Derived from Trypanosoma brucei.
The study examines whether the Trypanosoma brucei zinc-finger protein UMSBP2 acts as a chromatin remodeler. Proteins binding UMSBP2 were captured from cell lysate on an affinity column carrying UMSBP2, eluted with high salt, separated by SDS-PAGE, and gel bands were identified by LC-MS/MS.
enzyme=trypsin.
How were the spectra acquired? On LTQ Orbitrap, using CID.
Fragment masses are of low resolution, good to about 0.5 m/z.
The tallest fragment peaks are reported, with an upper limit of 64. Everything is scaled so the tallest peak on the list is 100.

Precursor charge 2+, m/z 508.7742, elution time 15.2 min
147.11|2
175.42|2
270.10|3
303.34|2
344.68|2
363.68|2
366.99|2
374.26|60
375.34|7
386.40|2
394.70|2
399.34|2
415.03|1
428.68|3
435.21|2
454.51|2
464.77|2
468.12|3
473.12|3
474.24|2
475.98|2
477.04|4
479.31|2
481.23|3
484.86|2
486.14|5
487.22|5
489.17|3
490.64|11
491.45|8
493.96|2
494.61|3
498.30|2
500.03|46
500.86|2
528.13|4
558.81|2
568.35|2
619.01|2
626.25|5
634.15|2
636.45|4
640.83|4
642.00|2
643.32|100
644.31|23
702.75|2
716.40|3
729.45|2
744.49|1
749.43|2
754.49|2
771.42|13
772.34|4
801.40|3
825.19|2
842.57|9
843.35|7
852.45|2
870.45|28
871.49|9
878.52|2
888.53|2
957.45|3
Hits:
#1 RLEEDAGVK (0.99)
Modifications: none; Monoisotopic mass: 1015.5298 Da; Precursor error: +4.0 ppm; Explained intensity: 70%; Bonds covered: 5 of 8; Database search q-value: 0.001; Protein match: Amidinotransferase (Tb04.2L9.440, Q581V1); Residues: 51-59; Precursor neutral mass: 1015.534 Da; Stretches of unproven order: R1-L2, E4-D5, A6-G7
Interpreted peaks:
147.11|2 y1
175.42|2 ?
270.10|3 b2
303.34|2 ?
344.68|2 ?
363.68|2 ?
366.99|2 ?
374.26|60 y4
375.34|7 y4 13C
386.40|2 ?
394.70|2 ?
399.34|2 b3
415.03|1 ?
428.68|3 ?
435.21|2 ?
454.51|2 ?
464.77|2 ?
468.12|3 ?
473.12|3 ?
474.24|2 ?
475.98|2 ?
477.04|4 ?
479.31|2 ?
481.23|3 ?
484.86|2 ?
486.14|5 ?
487.22|5 ?
489.17|3 ?
490.64|11 ?
491.45|8 ?
493.96|2 ?
494.61|3 ?
498.30|2 ?
500.03|46 prec-H2O(2+)
500.86|2 ?
528.13|4 ?
558.81|2 ?
568.35|2 ?
619.01|2 ?
626.25|5 b5-NH3
634.15|2 ?
636.45|4 ?
640.83|4 ?
642.00|2 ?
643.32|100 b5
644.31|23 b5 13C
702.75|2 ?
716.40|3 ?
729.45|2 y7-H2O
744.49|1 ?
749.43|2 ?
754.49|2 ?
771.42|13 b7
772.34|4 b7 13C
801.40|3 ?
825.19|2 ?
842.57|9 y8-H2O or a8
843.35|7 ?
852.45|2 ?
870.45|28 b8
871.49|9 b8 13C
878.52|2 ?
888.53|2 ?
957.45|3 ?